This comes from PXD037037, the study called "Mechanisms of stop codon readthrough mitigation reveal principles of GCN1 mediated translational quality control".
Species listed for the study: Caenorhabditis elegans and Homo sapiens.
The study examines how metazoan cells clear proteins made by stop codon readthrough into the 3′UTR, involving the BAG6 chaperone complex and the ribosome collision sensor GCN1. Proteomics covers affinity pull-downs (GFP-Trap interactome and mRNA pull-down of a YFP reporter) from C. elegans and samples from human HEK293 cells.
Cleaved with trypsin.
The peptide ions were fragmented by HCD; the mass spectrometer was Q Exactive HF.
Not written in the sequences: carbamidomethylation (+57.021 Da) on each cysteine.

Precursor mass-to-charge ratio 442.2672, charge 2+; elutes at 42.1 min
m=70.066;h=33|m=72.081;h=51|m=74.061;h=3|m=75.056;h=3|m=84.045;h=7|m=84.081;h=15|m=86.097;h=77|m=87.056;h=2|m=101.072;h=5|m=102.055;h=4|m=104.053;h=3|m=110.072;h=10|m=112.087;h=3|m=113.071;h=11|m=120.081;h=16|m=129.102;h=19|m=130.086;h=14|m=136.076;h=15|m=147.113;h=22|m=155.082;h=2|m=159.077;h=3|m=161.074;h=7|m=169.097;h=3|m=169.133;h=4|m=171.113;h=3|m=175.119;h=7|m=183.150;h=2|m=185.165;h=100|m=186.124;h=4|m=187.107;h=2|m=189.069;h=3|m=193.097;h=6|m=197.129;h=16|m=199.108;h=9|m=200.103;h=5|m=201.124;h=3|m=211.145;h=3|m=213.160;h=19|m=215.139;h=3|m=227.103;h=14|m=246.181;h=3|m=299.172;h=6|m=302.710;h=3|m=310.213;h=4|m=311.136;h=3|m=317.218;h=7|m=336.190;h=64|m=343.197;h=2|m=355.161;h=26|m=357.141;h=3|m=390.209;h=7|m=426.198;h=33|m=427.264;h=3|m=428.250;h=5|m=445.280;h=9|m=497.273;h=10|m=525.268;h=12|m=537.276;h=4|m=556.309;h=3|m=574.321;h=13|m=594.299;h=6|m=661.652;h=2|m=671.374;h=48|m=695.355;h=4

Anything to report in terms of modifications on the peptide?
None.

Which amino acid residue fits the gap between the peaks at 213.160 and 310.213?
The spacing of 97.053 matches proline (P), whose residue mass is 97.053.

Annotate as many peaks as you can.
y1 +K at 147.113; y2 +V at 246.181; y3 +A at 317.218; y4 +Q at 445.280; y5 +E at 574.321; y6 +P at 671.374; y6 2+ at 336.190; b2 +VL at 213.160; b3 +P at 310.213; y1-H2O at 129.102; y1-NH3 at 130.086; y4-H2O at 427.264; y4-NH3 at 428.250; y5-H2O at 556.309; a2 at 185.165; internal-AV at 171.113; internal-LP-CO at 183.150; internal-PE-CO at 199.108; internal-QA at 200.103; internal-LP at 211.145; internal-PE at 227.103; internal-QAV at 299.172; internal-PEQ at 355.161; internal-PEQA at 426.198; internal-PEQAV at 525.268; immonium P at 70.066; immonium V at 72.081; immonium E-H2O at 84.045; immonium K-NH3 at 84.081; immonium L/I at 86.097; immonium Q at 101.072; immonium E at 102.055

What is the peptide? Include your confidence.
VLPEQAVK
Estimated confidence: 0.99

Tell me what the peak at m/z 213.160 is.
What appears at m/z 213.160 is b2, namely the first 2 residues (VL), charge 1+.

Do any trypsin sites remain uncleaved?
There are none.